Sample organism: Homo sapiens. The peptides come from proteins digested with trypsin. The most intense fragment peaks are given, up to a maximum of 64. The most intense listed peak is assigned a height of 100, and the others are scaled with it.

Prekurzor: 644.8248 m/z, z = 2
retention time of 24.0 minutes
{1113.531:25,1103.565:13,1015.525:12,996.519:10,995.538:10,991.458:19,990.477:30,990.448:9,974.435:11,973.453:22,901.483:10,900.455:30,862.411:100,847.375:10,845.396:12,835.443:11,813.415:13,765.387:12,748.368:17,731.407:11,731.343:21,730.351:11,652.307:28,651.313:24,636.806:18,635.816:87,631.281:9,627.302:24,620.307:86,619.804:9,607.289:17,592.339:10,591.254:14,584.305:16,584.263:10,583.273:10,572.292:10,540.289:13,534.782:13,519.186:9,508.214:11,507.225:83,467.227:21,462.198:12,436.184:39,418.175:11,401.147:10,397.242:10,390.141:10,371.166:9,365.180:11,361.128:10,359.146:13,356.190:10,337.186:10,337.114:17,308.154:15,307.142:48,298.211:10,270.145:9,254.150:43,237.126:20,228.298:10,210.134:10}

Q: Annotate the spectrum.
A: y2 at 307.142, internal QNQ at 371.166, y3-18 at 418.175, y3 at 436.184, y4 at 507.225, y5 at 620.307, precursor-18^2 at 635.816, b5-18 at 651.313, b5-17 at 652.307, y6-18 at 730.351, y6-17 at 731.343, y6 at 748.368, b6-17 at 765.387, b7-18 at 835.443, y7-17 at 845.396, y7 at 862.411, y8-17 at 973.453, y8 at 990.477, y9 at 1103.565

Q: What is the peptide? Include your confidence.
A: [+57.0215]-QLQNQLAEC[+57.0215]K
Chance of being right: 85%
Other possibilities: none found

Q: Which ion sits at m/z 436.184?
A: Peak at m/z 436.184, assigned y3: the last 3 residues (ECK), charge 1+.